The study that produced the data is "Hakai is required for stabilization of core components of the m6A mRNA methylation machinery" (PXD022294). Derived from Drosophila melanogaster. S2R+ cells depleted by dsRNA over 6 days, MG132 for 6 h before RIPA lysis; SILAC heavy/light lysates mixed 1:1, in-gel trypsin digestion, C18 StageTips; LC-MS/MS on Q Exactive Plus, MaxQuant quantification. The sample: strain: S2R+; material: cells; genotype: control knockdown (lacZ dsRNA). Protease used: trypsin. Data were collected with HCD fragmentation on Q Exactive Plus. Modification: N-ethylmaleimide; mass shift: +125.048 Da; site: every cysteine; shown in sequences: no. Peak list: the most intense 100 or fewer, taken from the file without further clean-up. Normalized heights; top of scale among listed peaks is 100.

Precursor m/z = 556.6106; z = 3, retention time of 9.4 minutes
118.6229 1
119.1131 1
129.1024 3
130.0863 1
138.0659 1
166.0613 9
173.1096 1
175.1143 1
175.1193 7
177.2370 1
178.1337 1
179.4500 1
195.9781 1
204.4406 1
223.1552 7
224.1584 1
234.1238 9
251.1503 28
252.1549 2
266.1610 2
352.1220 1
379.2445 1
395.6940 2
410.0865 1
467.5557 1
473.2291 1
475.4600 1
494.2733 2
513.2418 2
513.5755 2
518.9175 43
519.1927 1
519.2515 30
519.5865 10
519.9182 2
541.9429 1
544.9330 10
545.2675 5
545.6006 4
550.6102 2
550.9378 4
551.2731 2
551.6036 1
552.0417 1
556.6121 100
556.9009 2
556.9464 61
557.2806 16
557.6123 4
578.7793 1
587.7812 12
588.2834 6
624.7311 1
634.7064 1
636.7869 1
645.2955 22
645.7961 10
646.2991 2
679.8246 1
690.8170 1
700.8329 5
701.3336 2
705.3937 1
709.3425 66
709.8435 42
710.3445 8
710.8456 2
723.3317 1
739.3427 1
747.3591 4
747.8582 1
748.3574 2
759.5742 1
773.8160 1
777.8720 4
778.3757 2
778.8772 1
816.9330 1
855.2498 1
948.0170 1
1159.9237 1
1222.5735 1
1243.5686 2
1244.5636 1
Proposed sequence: LHKDQQQRQESDR (confidence 0.99)
Formula: C66H110N26O25; Theoretical neutral mass: 1666.8135 Da; Error: -2.1 ppm; Explained intensity: 87%; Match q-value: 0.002; Measured neutral mass: 1666.810 Da
Fragment assignments: 175.12: y1+, 395.69: y6++, 587.78: y9++, 645.30: y10++, 709.34: y11++, 473.23: y11+++, 777.87: y12++, 518.92: y12+++, 251.15: b2+, 379.24: b3+, 494.27: b4+, 747.36: b12++, 578.78: y9-H2O++, 636.79: y10-NH3++, 700.83: y11-NH3++, 223.16: a2+, 550.61: prec-H2O+++, 550.94: prec-NH3+++, 556.61: prec+++, 266.16: internal HK, 224.16: a2+ 13C, 252.15: b2+ 13C, 519.25: y12+++ 13C, 519.59: y12+++ 13C2, 519.92: y12+++ 13C3, 551.27: prec-NH3+++ 13C, 551.60: prec-NH3+++ 13C2, 556.95: prec+++ 13C, 557.28: prec+++ 13C2, 557.61: prec+++ 13C3, 588.28: y9++ 13C, 645.80: y10++ 13C, 646.30: y10++ 13C2, 701.33: y11-NH3++ 13C, 709.84: y11++ 13C, 710.34: y11++ 13C2, 710.85: y11++ 13C3, 747.86: b12++ 13C, 748.36: b12++ 13C2, 778.38: y12++ 13C, 778.88: y12++ 13C2